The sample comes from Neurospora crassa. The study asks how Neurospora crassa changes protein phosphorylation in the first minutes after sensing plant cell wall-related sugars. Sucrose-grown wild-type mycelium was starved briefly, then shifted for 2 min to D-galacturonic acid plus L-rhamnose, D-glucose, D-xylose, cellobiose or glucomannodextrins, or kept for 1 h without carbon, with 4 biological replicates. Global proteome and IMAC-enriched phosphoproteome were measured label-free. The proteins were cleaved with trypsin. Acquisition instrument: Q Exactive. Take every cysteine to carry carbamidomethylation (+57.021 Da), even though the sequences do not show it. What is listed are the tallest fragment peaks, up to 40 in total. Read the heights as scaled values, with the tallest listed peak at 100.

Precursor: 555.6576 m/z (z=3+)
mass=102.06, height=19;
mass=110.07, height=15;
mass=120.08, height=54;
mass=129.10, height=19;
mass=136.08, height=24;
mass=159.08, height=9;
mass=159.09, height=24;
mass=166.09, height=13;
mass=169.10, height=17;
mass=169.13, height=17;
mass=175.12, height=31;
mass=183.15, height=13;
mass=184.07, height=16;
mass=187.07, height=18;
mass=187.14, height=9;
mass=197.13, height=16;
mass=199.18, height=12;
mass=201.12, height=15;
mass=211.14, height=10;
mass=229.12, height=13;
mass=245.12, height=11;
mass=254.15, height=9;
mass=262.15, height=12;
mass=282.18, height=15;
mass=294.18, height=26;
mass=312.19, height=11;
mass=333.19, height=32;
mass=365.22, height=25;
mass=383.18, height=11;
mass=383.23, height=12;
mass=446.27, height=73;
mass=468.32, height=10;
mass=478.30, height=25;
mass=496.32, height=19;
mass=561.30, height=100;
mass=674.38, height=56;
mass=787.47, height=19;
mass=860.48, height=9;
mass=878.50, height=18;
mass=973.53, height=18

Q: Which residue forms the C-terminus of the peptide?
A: Arginine (R)

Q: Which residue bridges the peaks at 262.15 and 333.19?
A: The step is 71.04; alanine (A) has residue mass 71.04 and matches it.

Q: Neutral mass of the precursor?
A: A neutral mass of 1663.951 Da follows from (m/z − 1.00728) × 3.

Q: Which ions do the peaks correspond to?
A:
mz,ion
175.12,y(1) +R
262.15,y(2) +S
333.19,y(3) +A
446.27,y(4) +L
561.30,y(5) +D
674.38,y(6) +L
787.47,y(7) +L
973.53,y(9) +GE
169.10,b(2) +AP
282.18,b(3) +I
878.50,b(9)
245.12,y(2)-NH3
365.22,b(4)-H2O
478.30,b(5)-H2O
860.48,b(9)-H2O
159.08,internal AS
169.13,internal PV-CO
183.15,internal PI-CO
187.07,internal GE
197.13,internal PV
201.12,internal LD-CO
211.14,internal PI
229.12,internal LD
254.15,internal PVG
294.18,internal PIT-H2O
312.19,internal PIT
102.06,imm. E

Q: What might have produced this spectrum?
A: APITIPVGELLDLASR
How sure: 99%

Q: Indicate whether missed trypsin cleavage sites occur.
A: No.